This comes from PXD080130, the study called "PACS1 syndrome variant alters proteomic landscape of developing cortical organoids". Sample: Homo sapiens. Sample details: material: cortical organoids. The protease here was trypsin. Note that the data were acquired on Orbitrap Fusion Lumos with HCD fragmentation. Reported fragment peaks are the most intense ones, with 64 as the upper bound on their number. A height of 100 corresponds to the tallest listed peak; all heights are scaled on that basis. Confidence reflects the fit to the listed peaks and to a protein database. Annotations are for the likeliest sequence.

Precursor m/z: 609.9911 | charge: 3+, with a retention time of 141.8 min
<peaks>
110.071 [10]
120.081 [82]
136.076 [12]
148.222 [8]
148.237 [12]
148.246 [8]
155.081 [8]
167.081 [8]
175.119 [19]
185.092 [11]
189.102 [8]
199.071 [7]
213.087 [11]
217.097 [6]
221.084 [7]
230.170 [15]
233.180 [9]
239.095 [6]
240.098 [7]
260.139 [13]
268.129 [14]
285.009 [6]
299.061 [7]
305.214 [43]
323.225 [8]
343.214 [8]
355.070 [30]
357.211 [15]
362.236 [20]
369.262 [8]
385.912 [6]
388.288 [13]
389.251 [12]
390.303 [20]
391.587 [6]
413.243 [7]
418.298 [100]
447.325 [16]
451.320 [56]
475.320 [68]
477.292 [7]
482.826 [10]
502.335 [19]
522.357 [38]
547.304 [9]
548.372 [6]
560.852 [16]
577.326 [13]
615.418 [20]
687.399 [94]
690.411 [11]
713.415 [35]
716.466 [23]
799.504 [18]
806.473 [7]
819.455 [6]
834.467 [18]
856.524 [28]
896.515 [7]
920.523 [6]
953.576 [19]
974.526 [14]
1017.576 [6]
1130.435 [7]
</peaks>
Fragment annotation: b1 = 418.298 | whole tag = 305.214 | b4-H3PO4 = 713.415 | y8-CH4SO = 856.524 | y6 = 716.466 | a1 = 390.303 | y5 = 615.418 | y9-CH4SO = 953.576 | y4 = 502.335 | y1 = 175.119 | y7-CH4SO = 799.504 | y3 = 389.251 | y8 = 920.523 | y9 = 1017.576
Putative peptide: [TMTpro]-LPS[Phospho]EPGM[Oxidation]TLLTIR (firm, 99%)
Mods: a TMTpro tag on the N-terminus, phosphorylation on S3 and oxidation on M7
Molecular formula: C71[13C]7H136N17[15N]2O26PS
Theoretical neutral mass: 1826.9538 Da
Matched intensity: 31%
Bond coverage: 8 of 12
Taxon: Homo sapiens
Precursor neutral mass: 1826.951 Da